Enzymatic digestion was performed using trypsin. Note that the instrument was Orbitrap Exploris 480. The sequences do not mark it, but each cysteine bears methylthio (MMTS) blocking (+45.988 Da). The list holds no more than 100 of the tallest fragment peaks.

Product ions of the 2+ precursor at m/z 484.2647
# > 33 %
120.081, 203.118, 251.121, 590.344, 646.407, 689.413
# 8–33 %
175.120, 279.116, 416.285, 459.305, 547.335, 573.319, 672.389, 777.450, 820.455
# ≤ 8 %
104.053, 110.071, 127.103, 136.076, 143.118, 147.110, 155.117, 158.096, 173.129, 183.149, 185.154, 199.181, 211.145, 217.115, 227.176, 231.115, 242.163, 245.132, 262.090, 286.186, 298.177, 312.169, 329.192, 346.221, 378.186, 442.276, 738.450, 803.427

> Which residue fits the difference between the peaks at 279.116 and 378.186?
They sit 99.070 apart, and that matches valine (V) (residue mass 99.068).

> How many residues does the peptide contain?
Peptide length = 7 residues.

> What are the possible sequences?
FMVMLK[+43.0058]R
Certainty: 0.90

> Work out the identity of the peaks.
104.053 imm M | 120.081 imm F | 175.120 y1 | 231.115 int. MV | 245.132 int. ML | 251.121 a2 | 279.116 b2 | 329.192 y2-17 | 346.221 y2 | 378.186 b3 | 442.276 y3-17 | 459.305 y3 | 573.319 y4-17 | 590.344 y4 | 672.389 y5-17 | 689.413 y5 | 803.427 y6-17 | 820.455 y6